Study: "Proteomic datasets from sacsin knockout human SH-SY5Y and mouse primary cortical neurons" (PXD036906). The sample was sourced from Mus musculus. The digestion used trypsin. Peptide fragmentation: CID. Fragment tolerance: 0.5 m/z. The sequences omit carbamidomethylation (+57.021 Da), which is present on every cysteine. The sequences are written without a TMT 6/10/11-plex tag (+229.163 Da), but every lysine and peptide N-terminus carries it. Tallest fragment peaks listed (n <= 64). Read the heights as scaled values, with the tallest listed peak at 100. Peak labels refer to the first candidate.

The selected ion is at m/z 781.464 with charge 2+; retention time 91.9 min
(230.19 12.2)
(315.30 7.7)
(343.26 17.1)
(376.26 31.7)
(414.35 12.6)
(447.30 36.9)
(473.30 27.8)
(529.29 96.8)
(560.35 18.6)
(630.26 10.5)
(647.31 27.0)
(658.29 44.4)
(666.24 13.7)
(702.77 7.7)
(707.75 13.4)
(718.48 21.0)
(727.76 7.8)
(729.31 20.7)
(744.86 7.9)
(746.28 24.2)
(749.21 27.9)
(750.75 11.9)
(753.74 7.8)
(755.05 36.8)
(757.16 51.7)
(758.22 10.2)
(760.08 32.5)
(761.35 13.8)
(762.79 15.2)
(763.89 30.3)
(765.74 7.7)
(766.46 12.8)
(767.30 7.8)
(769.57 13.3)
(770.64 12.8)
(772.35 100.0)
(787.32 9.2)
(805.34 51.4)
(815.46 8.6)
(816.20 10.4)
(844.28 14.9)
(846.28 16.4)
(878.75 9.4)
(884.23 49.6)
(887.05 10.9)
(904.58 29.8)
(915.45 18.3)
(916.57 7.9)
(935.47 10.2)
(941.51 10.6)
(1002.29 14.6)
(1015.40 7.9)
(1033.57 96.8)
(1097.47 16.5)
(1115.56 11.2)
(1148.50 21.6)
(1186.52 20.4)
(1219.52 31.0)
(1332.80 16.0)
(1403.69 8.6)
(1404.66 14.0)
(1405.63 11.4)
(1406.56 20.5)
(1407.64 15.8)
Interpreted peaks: 376.26 [y1 +K]; 447.30 [y2 +A]; 560.35 [y3 +L]; 647.31 [y4 +S]; 718.48 [y5 +A]; 805.34 [y6 +S]; 904.58 [y7 +V]; 1033.57 [y8 +E]; 1148.50 [y9 +D]; 1219.52 [y10 +A]; 343.26 [b1 +L]; 414.35 [b2 +A]; 529.29 [b3 +D]; 658.29 [b4 +E]; 757.16 [b5 +V]; 844.28 [b6 +S]; 915.45 [b7 +A]; 1002.29 [b8 +S]; 1115.56 [b9 +L]; 1186.52 [b10 +A]; 1015.40 [y8-H2O]; 1097.47 [b9-H2O]; 315.30 [a1]; 630.26 [a4 or y4-NH3]; 772.35 [prec-H2O^2+]; 758.22 [b5 isotope]; 916.57 [b7 isotope]
ID: LADEVSASLAK [high, 99%]
PTMs: only the fixed ones | Calculated monoisotopic mass: 1560.9129 Da | Matched intensity: 59% | Bond coverage: 10 of 10 | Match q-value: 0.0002 | Protein: Microtubule-associated protein tau (Mapt, P10637) | Position in protein: 720-730 | Observed mass: 1560.913 Da | Cleavage: one end was not made by the enzyme | Order not fixed by the main ion series: none